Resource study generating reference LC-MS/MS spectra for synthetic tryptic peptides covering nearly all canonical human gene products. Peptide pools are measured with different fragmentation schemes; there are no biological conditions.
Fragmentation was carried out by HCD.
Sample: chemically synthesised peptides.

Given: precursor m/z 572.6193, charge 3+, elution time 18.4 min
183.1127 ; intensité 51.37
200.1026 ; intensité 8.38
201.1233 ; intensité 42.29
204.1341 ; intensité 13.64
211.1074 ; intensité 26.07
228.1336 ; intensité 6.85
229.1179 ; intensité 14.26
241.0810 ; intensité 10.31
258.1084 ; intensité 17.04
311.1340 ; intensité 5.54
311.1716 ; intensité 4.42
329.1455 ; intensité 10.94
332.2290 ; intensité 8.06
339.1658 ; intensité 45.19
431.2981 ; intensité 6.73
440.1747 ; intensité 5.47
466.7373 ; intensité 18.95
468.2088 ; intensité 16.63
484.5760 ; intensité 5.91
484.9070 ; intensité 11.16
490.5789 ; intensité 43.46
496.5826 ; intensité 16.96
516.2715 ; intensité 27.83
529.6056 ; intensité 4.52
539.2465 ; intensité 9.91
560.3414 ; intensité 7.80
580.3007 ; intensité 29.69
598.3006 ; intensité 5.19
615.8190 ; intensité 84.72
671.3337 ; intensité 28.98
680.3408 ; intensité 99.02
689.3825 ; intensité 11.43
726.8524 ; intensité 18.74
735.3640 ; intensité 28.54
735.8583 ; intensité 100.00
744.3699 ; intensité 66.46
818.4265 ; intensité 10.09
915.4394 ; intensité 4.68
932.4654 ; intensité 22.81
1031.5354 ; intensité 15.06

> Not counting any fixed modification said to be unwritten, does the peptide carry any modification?
No.

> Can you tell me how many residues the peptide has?
Peptide length = 15 residues.

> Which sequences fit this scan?
EVQEAQVNEEEVKGK, confident

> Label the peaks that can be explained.
735.8583 = y13-17^2+, 680.3408 = y12^2+, 615.8190 = y11^2+, 744.3699 = y13^2+, 339.1658 = b3-18, 201.1233 = a2, 580.3007 = y10^2+, 671.3337 = y12-18^2+, 735.3640 = y13-18^2+, 516.2715 = y9^2+, 211.1074 = b2-18, 932.4654 = y8, 466.7373 = y8^2+, 258.1084 = QE internal, 496.5826 = y13^3+, 468.2088 = b4-18, 1031.5354 = y9, 229.1179 = b2, 204.1341 = y2, 689.3825 = y6, 329.1455 = QEA internal, 818.4265 = y7, 539.2465 = b5-18, 200.1026 = AQ internal, 332.2290 = y3, 560.3414 = y5, 228.1336 = VQ internal, 431.2981 = y4, 311.1340 = QEA-18 internal, 915.4394 = y8-17, 529.6056 = y14^3+